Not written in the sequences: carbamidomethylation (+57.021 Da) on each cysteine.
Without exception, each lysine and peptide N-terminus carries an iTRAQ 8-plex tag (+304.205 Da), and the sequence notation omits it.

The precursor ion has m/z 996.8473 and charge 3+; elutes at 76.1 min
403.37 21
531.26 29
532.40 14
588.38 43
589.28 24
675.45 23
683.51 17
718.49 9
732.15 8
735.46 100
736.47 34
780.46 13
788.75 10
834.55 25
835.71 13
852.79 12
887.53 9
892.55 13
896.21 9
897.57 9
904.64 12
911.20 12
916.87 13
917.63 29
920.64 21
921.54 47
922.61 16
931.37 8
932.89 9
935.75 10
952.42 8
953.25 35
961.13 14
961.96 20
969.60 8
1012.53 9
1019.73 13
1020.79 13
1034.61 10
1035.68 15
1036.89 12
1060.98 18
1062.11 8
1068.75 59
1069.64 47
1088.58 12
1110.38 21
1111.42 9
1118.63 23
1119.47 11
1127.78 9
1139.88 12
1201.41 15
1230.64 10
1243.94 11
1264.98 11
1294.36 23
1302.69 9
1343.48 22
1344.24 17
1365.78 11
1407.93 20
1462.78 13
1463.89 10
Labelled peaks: none made
ID: unknown
Observed mass: 2987.520 Da

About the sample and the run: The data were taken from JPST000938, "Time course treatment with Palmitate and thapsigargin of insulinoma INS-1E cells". Species: Rattus rattus. Conditions of this sample: material: INS-1E insulinoma cells; strain: INS-1E. The protease used was trypsin. The fragmentation method was CID, and the measurements were made on LTQ Orbitrap Velos. Low-resolution MS/MS; allow 0.5 m/z on fragment masses.